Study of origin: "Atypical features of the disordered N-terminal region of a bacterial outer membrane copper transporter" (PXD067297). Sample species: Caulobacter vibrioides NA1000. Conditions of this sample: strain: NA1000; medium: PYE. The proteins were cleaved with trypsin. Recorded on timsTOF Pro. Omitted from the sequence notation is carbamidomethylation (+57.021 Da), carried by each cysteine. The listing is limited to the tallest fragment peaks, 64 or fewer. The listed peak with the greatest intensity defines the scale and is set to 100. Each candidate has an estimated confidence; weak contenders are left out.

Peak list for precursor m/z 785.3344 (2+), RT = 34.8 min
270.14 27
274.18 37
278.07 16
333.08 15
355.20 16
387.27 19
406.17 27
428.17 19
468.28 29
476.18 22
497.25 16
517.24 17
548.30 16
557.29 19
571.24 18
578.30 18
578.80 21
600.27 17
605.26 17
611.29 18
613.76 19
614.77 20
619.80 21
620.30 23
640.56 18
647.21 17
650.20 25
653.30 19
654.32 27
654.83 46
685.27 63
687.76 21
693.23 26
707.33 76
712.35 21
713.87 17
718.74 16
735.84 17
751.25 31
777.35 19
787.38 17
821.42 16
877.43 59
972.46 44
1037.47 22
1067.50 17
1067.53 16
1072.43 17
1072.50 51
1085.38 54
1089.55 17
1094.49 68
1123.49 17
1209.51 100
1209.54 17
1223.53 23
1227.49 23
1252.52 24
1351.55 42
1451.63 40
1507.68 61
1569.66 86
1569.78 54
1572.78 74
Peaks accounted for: {"274.18": "y2", "387.27": "y3", "707.33": "y5", "877.43": "y7", "1037.47": "y8", "1094.49": "y9", "1209.51": "y10", "605.26": "y10(2+)", "685.27": "y11(2+)", "476.18": "b4", "693.23": "b6", "1351.55": "y11-H2O", "1569.66": "prec"}
Match: SLCDGCGLCCLVR
Confidence in the match: confident, 99%
Competing matches: none
Chemical formula: C60H104N20O21S4 | Monoisotopic mass: 1568.6568 Da | Precursor error: -1.6 ppm | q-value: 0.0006 | From protein: UPF0260 protein CCNA_03385 (CCNA_03385, B8H4M6) | Residues: 23-35 | Organism: Caulobacter vibrioides | Neutral mass: 1568.654 Da | Peptide ends: one end was not made by the enzyme | Stretches of unproven order: S1-L2, G7-L8, V12-R13